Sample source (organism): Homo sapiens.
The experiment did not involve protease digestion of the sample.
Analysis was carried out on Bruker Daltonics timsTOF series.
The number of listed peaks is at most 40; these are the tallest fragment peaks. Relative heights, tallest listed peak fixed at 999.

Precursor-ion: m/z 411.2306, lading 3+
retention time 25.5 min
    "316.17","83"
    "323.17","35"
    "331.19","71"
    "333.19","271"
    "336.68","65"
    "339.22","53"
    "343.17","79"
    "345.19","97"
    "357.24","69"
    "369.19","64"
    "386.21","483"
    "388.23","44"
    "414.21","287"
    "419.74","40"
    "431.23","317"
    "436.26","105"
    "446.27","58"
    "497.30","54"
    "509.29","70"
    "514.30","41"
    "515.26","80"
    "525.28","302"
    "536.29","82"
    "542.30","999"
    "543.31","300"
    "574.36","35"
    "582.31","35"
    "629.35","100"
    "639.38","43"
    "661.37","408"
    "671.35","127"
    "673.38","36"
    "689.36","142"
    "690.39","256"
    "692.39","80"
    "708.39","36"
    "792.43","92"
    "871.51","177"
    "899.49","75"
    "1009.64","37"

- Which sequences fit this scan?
  1. REGAKFPIKW, very strong, 99%

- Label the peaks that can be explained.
  y2 = 333.19, y3 = 446.27, y4 = 543.31, y5 = 690.39, b3 = 343.17, b4 = 414.21, b5 = 542.30, b6 = 689.36, b6^2 = 345.19, b8 = 899.49, b9^2 = 514.30, y2-NH3 = 316.17, y5-NH3 = 673.38, b5-NH3 = 525.28, b6-H2O = 671.35, a4 = 386.21, a6 = 661.37, a8 = 871.51

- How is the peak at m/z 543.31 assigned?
  m/z: 543.31 | Ion: y4 | Description: the last 4 residues (PIKW), charge 1+

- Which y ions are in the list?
  y2, y3, y4 and y5.